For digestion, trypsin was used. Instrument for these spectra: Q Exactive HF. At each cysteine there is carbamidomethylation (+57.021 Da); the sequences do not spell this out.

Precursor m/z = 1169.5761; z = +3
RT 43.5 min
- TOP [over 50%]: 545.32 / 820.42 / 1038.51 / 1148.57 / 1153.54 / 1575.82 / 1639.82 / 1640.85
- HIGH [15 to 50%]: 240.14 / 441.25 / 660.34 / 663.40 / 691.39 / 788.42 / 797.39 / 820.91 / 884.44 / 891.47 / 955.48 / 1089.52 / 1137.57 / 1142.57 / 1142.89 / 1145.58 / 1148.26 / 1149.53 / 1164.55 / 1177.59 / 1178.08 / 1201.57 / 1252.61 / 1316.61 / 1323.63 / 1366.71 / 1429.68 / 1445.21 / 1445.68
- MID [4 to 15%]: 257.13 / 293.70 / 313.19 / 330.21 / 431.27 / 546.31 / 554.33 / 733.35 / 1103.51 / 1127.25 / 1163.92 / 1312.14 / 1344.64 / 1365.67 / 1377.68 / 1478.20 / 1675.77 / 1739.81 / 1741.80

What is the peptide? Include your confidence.
LAQQLHEAM[+15.9949]DGLGTEEKPIIDVM[+15.9949]ASHDNKQR, probability 0.99

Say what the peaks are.
internal QQ 257.13; b3 313.19; y3 431.27; b4 441.25; y4 545.32; b5 554.33; y5 660.34; a6 663.40; b6 691.39; y6 797.39; b7 820.42; y7 884.44; b8 891.47; y8 955.48; b9 1038.51; y10-64 1137.57; b10 1153.54; precursor-17(3+) 1163.92; y21(2+) 1177.59; y10 1201.57; y11-64 1252.61; b24(2+) 1312.14; y11 1316.61; b12 1323.63; y12 1429.68; y14-64 1575.82; y14 1639.82; b16 1739.81

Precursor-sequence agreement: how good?
Against the calculated m/z of 1169.5716, the error is +3.8 ppm.